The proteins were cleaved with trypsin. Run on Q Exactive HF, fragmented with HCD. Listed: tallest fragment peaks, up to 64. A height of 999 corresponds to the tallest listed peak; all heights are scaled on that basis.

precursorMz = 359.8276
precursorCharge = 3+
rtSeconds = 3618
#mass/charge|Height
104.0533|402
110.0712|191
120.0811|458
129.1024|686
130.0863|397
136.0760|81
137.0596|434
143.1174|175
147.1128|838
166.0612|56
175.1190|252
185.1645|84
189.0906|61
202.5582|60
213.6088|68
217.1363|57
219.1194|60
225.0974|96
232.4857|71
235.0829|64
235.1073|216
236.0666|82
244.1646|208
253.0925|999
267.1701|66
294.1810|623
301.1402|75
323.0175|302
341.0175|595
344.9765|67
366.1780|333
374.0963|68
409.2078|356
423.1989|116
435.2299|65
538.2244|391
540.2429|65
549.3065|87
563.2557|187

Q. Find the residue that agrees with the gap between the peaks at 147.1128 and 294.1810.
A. The peaks are 147.0682 apart, matching phenylalanine (F) with residue mass 147.0684.

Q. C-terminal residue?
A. K (lysine).

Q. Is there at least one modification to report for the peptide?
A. Negative.

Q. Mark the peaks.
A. 147.1128 (y1 +K); 294.1810 (y2 +F); 409.2078 (y3 +D); 540.2429 (y4 +M); 253.0925 (b2 +DH); 366.1780 (b3 +L); 423.1989 (b4 +G); 538.2244 (b5 +D); 129.1024 (y1-H2O); 130.0863 (y1-NH3); 235.0829 (b2-H2O); 225.0974 (a2); 104.0533 (imm(M)); 110.0712 (imm(H)); 120.0811 (imm(F))

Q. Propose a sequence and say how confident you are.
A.
#1 DHLGDMDFK [confident]